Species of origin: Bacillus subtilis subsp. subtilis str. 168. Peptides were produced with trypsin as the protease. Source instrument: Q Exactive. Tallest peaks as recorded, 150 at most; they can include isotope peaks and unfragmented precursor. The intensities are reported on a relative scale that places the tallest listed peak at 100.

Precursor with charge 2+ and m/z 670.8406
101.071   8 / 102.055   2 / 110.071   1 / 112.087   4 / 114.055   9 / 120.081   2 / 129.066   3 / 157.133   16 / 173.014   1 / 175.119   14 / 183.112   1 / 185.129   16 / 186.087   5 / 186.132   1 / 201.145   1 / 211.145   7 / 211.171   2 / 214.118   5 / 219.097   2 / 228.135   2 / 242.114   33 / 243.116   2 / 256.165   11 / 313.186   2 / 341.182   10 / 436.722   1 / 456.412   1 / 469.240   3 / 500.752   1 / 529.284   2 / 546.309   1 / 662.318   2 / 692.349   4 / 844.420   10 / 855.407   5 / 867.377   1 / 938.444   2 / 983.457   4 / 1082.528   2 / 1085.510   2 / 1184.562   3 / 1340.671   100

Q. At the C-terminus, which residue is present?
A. R, arginine.

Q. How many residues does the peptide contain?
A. 11 residues long.

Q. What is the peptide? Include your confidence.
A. [+42.0106]-AQVQYYGTGRR [99%]

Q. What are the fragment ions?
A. 101.071 imm Q, 112.087 imm R-NH3, 114.055 b1, 175.119 y1, 214.118 a2, 242.114 b2, 243.116 b2 isotope, 313.186 a3, 341.182 b3, 436.722 y7++, 469.240 b4, 500.752 y8++, 529.284 y5-NH3, 546.309 y5, 692.349 y6-NH3, 855.407 y7-NH3, 1082.528 y9-NH3, 1340.671 precursor

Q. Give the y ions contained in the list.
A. y1, y5, y7 and y8.